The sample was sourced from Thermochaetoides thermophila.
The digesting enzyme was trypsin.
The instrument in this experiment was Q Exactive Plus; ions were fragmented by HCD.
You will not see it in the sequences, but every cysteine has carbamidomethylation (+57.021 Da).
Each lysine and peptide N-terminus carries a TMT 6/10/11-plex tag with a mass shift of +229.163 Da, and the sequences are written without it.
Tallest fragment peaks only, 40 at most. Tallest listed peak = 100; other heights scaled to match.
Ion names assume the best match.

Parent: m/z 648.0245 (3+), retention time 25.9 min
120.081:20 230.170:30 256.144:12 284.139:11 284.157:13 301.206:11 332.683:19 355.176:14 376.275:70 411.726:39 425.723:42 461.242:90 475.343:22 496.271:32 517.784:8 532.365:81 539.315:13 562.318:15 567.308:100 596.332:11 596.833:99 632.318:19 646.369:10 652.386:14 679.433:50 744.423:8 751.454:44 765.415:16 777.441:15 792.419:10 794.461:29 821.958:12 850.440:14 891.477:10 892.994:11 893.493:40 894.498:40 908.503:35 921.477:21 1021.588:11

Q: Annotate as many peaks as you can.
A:
m/z 120.081: Imm-F
m/z 230.170: tag ion
m/z 256.144: int. PW-CO
m/z 284.139: int. PW
m/z 284.157: b3^2
m/z 332.683: b4^2
m/z 355.176: int. APW
m/z 376.275: y1
m/z 425.723: b5^2
m/z 461.242: b6^2
m/z 475.343: y2
m/z 496.271: b2
m/z 517.784: b7^2
m/z 532.365: y3
m/z 539.315: a3
m/z 567.308: b3
m/z 632.318: b9^2
m/z 679.433: y4
m/z 794.461: y5
m/z 850.440: b5
m/z 891.477: y6-NH3
m/z 908.503: y6
m/z 921.477: b6
m/z 1021.588: y7

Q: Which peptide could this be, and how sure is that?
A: EHAPWALNDFGVK (99%)

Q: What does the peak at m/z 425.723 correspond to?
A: Identity of m/z 425.723: b5^2 - the first 5 residues (EHAPW), charge 2+.